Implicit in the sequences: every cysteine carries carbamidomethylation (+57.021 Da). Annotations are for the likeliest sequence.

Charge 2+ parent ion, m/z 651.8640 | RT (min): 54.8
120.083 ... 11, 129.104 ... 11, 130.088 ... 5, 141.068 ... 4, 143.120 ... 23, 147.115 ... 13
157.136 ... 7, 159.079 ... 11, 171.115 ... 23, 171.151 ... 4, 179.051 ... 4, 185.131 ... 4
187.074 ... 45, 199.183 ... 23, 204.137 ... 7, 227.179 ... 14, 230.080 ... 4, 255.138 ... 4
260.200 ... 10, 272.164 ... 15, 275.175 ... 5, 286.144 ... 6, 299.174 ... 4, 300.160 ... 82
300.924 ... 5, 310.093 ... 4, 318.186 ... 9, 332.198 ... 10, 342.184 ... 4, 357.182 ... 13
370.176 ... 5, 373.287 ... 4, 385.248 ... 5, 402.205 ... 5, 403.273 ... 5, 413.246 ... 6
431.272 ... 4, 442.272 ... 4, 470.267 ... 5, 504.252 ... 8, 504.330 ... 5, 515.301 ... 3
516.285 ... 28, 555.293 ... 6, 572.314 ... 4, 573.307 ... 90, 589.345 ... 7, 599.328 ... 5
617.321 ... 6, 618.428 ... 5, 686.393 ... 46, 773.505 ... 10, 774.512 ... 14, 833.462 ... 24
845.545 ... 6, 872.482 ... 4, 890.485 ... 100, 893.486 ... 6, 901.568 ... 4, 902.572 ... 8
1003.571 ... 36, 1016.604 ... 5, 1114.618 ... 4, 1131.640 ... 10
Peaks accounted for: y1 at 147.12, y2 at 204.14, y3 at 275.18, y4 at 332.20, y6 at 516.29, y7 at 573.31, y8 at 686.39, y9 at 833.46, y10 at 890.49, y11 at 1003.57, b2 at 187.07, b3 at 300.16, b4 at 413.25, b5 at 470.27, y1-18 at 129.10, y1-17 at 130.09, y5-17 at 402.21, y7-18 at 555.29, y10-18 at 872.48, b6-18 at 599.33, a2 at 159.08, a3 at 272.16, a4 at 385.25, a5 at 442.27, int. IL-28 at 199.18, int. IL at 227.18, int. LGF at 318.19, int. PSGAG at 370.18, int. ILGF at 431.27, imm F at 120.08
Putative IDs:
- GEILGFLGPSGAGK: 99%
Modifications: none
Calculated mass: 1301.6980 Da
Matched intensity: 73%
Backbone bonds with an ion: 11 of 13
Organism: Brochothrix thermosphacta
Neutral mass: 1301.713 Da
Residues the ladder does not order: G1-E2, P9-S10
Probable second peptide in the scan: VADNGAGVLMIIK (2+, m/z 650.88): b2 at 171.12, y2 at 260.20, b3 at 286.14, y3 at 373.29, y4 at 504.33, y7 at 773.51, y9 at 901.57

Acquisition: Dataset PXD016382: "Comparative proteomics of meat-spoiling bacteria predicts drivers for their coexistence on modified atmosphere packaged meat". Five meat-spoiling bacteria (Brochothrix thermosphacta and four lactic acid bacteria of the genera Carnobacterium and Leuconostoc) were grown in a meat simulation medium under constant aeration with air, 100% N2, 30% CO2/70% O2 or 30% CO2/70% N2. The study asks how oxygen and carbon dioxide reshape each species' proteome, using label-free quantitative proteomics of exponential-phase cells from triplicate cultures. Enzymatic digestion was performed using trypsin. Instrument = Q Exactive HF-X; fragmentation = HCD.